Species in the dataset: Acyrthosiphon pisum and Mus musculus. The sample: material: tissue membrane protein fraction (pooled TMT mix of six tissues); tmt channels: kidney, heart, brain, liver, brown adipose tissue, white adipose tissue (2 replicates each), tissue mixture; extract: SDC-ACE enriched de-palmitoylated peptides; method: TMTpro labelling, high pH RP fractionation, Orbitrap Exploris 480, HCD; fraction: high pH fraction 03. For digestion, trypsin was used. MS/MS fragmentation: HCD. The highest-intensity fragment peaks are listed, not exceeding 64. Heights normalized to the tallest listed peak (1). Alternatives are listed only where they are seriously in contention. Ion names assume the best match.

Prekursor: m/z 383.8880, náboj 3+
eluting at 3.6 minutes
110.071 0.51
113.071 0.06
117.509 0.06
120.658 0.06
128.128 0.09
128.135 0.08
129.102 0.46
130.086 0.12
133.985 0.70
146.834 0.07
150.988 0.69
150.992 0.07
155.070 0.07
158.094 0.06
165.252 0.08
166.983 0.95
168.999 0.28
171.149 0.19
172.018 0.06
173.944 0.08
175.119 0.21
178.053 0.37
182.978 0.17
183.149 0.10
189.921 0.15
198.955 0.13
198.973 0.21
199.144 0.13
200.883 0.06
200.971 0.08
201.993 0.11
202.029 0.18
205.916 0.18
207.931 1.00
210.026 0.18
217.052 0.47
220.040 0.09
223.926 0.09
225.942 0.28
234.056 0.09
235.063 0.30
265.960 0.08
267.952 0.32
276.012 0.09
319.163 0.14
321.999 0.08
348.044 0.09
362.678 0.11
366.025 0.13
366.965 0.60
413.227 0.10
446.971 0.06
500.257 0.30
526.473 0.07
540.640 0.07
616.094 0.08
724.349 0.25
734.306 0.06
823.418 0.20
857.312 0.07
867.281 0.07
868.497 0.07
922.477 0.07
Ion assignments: 175.119 [y1+ +R], 413.227 [y3+ +TH], 500.257 [y4+ +S], 319.163 [y5++ +H], 724.349 [y6+ +S], 362.678 [y6++], 823.418 [y7+ +V], 158.094 [y1-NH3+], 110.071 [Imm-H]
Possible peptides:
  KVVVSHSTHR (99%)
Modifications: none; Molecular formula: C49H84N18O14; Precursor error: +0.6 ppm; Matched intensity: 15%; Backbone bonds with an ion: 6 of 9; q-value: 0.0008; Protein match: Eukaryotic translation initiation factor 3 subunit M (Eif3m, Q99JX4); Order not fixed by the main ion series: K1-V3, T8-H9